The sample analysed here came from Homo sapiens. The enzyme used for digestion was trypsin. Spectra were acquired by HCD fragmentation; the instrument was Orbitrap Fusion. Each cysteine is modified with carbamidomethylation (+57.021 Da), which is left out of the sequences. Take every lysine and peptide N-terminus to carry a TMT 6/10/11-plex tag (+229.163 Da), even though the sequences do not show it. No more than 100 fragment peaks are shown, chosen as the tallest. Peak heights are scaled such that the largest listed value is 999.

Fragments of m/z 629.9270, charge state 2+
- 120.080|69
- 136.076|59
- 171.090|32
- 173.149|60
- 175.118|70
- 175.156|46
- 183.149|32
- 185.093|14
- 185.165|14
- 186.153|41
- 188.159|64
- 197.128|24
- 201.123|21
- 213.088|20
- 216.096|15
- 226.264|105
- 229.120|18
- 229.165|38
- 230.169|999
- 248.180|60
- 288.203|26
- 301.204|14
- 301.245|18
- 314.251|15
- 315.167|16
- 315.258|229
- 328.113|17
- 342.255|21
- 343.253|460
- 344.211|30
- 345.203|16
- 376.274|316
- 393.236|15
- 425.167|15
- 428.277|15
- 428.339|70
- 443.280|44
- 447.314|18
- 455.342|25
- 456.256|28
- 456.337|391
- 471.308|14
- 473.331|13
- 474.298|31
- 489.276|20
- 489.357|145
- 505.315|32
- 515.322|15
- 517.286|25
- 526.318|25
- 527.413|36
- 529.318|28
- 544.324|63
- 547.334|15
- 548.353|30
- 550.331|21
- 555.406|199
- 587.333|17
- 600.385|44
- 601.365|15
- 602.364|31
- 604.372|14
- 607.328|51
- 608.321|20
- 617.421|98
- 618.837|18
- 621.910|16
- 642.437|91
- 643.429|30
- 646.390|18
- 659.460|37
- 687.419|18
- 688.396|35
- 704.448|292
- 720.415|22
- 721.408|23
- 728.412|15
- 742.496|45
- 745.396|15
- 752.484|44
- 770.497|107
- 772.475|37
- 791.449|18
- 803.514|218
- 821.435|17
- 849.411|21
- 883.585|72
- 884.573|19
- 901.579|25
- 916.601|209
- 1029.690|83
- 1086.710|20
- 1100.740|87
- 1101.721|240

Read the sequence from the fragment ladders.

The precursor ion at m/z 629.9270 carries charge 2+, so its neutral mass is 1257.839 Da.

y ladder (C-terminus first), start = water + proton (19.018):
y1 376.274: +357.256 = K(+229.16)
y2 489.357: +113.083 = L/I
y3 617.421: +128.064 = Q
y4 704.448: +87.027 = S
y5 803.514: +99.066 = V
y6 916.601: +113.087 = L/I
Gap between the last y ion and the whole peptide (MH+): 342.25 = L/I with the terminal +229.16

The b series goes from the N-terminus, and its starting value is a proton (1.007):
b1 343.253: +342.246 = L/I with the terminal +229.16
b2 456.337: +113.084 = L/I
b3 555.406: +99.069 = V
b4 642.437: +87.031 = S
b5 770.497: +128.060 = Q
b6 883.585: +113.088 = L/I
From the last b ion up to MH+ less water: 357.25 = K(+229.16)

The peptide in the match is LIVSQLK, at 1257.843 Da by calculation. Telling L from I takes more than these masses.

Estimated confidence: 95%
Matched peaks:
y1: 376.274
y2: 489.357
y3: 617.421
y4: 704.448
y5: 803.514
y6: 916.601
b1: 343.253
b2: 456.337
b3: 555.406
b4: 642.437
b5: 770.497
b6: 883.585
y3-NH3: 600.385
y4-NH3: 687.419
y4-NH3²⁺: 344.211
b5-H2O: 752.484
a1: 315.258
a2: 428.339
a3: 527.413
a5: 742.496
internal-SQ: 216.096
internal-VSQ: 315.167
whole tag: 230.169